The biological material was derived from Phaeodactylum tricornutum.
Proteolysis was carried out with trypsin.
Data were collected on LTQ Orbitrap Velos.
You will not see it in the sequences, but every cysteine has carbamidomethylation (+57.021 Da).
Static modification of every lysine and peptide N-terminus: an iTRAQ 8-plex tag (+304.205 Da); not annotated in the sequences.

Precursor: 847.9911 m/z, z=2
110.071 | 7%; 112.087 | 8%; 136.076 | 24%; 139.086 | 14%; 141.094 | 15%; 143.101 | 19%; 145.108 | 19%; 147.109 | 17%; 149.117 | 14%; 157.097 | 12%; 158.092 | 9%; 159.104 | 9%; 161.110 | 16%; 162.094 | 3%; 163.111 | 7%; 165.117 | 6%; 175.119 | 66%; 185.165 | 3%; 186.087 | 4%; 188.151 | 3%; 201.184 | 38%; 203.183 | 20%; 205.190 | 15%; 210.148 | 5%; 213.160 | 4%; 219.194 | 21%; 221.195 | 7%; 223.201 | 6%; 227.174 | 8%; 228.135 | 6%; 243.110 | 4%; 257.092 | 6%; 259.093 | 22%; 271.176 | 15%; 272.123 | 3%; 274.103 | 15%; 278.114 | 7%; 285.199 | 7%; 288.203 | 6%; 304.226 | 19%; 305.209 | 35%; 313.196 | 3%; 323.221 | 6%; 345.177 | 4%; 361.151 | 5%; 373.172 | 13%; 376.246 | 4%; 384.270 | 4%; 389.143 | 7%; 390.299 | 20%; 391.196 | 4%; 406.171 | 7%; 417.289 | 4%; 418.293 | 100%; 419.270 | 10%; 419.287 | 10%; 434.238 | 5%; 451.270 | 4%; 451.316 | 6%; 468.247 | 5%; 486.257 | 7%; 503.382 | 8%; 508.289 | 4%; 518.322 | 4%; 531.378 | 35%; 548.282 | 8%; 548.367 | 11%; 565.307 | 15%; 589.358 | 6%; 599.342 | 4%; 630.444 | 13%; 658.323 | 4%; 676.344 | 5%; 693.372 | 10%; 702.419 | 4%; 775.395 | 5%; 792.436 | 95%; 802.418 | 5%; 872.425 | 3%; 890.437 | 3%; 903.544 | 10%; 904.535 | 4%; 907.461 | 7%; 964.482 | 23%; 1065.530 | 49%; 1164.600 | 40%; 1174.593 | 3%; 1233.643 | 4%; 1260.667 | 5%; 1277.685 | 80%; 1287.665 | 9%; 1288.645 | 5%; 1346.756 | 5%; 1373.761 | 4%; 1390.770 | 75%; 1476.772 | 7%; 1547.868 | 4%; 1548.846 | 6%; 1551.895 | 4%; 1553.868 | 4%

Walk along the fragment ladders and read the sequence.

The precursor appears at m/z 847.9911 with charge 2+; its neutral mass is 1693.968 Da.

y series (read from the C-terminus; start 19.018, water plus a proton):
y1 175.119: +156.101 = R
y2 288.203: +113.084 = L/I
y3 451.270: +163.067 = Y
y4 508.289: +57.019 = G
y5 565.307: +57.018 = G
y6 693.372: +128.065 = Q
y7 792.436: +99.064 = V
y8 907.461: +115.025 = D
y9 964.482: +57.021 = G
y10 1065.530: +101.048 = T
y11 1164.600: +99.070 = V
y12 1277.685: +113.085 = L/I
The whole peptide (MH+) lies 417.29 above the last y ion, matching L/I with the terminal +304.21

The b ladder begins at 1.007 (a proton) and is read from the N-terminus:
b1 418.293: +417.286 = L/I with the terminal +304.21
b2 531.378: +113.085 = L/I
b3 630.444: +99.066 = V
b? 903.544: +273.100 = a gap consistent with C(+57.02) + L/I, or S + W

The peptide matched here is ILVTGDVQGGYLR; its mass is calculated as 1693.967 Da. The mass differences alone cannot distinguish L from I.

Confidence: 0.99
Fragment assignments: 418.293: b1, 792.436: y7, 1277.685: y12, 175.119: y1, 1065.530: y10, 1164.600: y11, 531.378: b2, 136.076: imm(Y), 964.482: y9, 390.299: a1, 274.103: int. TGD, 565.307: y5, 271.176: y2-NH3, 630.444: b3, 373.172: int. VTGD, 693.372: y6, 903.544: b6, 158.092: y1-NH3, 503.382: a2, 548.282: y5-NH3, 112.087: imm(R-NH3), 907.461: y8, 278.114: int. GGY, 406.171: int. QGGY, 228.135: int. VQ, 288.203: y2, 676.344: y6-NH3, 434.238: y3-NH3, 1260.667: y12-NH3, 391.196: int. GGYL, 213.160: int. LV, 508.289: y4, 186.087: int. QG, 451.270: y3, 243.110: int. QGG, 890.437: y8-NH3, 185.165: int. LV-CO, 272.123: int. GDV